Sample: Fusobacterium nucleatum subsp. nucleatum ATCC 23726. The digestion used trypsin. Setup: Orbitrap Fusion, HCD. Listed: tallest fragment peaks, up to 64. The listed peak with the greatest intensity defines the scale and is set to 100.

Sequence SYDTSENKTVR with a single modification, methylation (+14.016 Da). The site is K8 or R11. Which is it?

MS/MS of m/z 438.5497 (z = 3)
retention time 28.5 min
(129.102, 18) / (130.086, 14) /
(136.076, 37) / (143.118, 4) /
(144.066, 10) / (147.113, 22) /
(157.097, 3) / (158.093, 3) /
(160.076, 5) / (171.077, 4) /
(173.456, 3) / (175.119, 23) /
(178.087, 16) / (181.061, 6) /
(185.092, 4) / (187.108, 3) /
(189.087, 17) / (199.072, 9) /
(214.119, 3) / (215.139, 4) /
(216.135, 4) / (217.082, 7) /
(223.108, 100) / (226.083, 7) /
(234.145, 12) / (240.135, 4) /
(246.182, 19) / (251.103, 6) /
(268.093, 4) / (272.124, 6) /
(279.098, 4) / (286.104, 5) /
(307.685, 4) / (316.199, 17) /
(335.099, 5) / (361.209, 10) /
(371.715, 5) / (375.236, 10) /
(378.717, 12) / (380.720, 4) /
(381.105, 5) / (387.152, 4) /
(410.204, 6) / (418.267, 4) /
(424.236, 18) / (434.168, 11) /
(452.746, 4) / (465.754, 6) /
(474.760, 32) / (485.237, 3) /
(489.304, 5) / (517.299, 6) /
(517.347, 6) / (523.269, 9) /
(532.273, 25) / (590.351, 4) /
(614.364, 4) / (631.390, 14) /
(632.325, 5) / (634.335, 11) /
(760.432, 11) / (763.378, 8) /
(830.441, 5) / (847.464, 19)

The signal assigned to y(1) at 175.119 and y(3) at 375.236 is compatible with K8 and not with R11. The modification sits at K8, so the peptide is SYDTSENK[+14.0157]TVR.

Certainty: 90%
Assignments:
m/z 223.11: a(2)
m/z 136.08: Y immonium
m/z 474.76: y(8)^2+
m/z 532.27: y(9)^2+
m/z 175.12: y(1)
m/z 847.46: y(7)
m/z 424.24: y(7)^2+
m/z 189.09: internal-TS
m/z 316.20: y(5)^2+
m/z 631.39: y(5)
m/z 760.43: y(6)
m/z 375.24: y(3)
m/z 523.27: y(9)-H2O^2+
m/z 199.07: internal-DT-H2O
m/z 217.08: internal-DT
m/z 517.35: y(4)
m/z 251.10: b(2)
m/z 465.75: y(8)-H2O^2+
m/z 371.72: y(6)-H2O^2+
m/z 830.44: y(7)-NH3
m/z 380.72: y(6)^2+
m/z 171.08: internal-TS-H2O
m/z 279.10: internal-YD
m/z 614.36: y(5)-NH3
m/z 307.69: y(5)-NH3^2+
m/z 158.09: y(1)-NH3